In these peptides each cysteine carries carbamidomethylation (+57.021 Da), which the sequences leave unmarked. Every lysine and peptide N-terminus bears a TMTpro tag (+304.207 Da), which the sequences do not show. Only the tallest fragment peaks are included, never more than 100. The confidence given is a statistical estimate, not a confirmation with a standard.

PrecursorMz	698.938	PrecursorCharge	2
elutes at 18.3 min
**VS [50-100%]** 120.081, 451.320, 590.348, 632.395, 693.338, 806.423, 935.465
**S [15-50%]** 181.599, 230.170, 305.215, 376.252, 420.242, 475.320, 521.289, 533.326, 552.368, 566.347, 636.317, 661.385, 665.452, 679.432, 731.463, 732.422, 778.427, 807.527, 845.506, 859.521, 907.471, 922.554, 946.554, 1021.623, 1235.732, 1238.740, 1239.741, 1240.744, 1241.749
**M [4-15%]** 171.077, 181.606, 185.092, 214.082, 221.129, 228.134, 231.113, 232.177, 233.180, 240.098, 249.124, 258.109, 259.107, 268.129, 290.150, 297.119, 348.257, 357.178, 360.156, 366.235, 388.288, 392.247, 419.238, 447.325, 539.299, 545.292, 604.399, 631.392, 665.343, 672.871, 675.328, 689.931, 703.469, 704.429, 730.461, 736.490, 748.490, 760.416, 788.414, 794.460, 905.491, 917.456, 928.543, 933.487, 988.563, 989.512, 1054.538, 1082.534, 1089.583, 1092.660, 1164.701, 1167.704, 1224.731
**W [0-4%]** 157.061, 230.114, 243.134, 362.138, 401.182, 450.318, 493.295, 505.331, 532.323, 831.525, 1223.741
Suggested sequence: AVDAALTK
Probability: 70%
Alternatives: AVDALATK, probability 5%
Precursor neutral mass: 1395.861 Da
Explained peaks (best match): 451.320 [y(1)], 552.368 [y(2)], 665.452 [y(3)], 736.490 [y(4)], 807.527 [y(5)], 922.554 [y(6)], 1021.623 [y(7)], 376.252 [b(1)], 475.320 [b(2)], 590.348 [b(3)], 661.385 [b(4)], 732.422 [b(5)], 845.506 [b(6)], 946.554 [b(7)], 928.543 [b(7)-H2O], 348.257 [a(1)], 447.325 [a(2)], 704.429 [a(5)], 689.931 [prec-H2O 2+], 258.109 [int. DAA], 357.178 [int. VDAA], 305.215 [tag ion]

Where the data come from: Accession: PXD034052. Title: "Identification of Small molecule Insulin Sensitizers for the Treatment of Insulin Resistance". Source organism: Mus musculus. The digesting enzyme was trypsin. Instrument and fragmentation method: Orbitrap Eclipse, HCD.